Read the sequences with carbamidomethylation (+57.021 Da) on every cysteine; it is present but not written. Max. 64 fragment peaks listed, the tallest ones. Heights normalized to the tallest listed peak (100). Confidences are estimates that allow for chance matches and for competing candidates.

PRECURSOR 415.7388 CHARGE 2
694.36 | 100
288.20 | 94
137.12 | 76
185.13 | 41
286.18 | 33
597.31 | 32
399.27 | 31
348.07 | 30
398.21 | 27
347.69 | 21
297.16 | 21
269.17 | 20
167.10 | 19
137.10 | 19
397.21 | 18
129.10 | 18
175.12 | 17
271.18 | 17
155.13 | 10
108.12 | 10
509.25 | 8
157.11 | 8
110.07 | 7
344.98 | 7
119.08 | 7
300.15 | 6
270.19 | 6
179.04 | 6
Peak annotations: [(155.13, "y1"), (269.17, "y3"), (398.21, "y4"), (597.31, "y6"), (694.36, "y7"), (347.69, "y7 2+"), (137.12, "y1-H2O"), (509.25, "y5-NH3"), (297.16, "int(PAQ)")]
Best hit: K[+8.0142]PAQEGGK[+8.0142]
Confidence: almost certain, 99%
Lower-ranked matches: none in contention
Mods: a heavy SILAC label on K1 and a heavy SILAC label on K8; Chemical formula: C22[13C]12H59N7[15N]4O12; Explained intensity: 45%; Bonds covered: 5 of 7; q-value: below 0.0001; Organism: Homo sapiens; Measured neutral mass: 829.463 Da; Residues whose order the peaks leave open: A3-Q4

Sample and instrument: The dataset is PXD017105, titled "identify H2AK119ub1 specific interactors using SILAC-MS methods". Organism of origin: Homo sapiens. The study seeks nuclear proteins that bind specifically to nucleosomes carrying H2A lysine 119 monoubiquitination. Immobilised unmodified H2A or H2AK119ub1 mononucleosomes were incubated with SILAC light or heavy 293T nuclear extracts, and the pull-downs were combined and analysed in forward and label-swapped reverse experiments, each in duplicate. Enzyme: trypsin. Mass spectrometer Q Exactive, fragmentation HCD.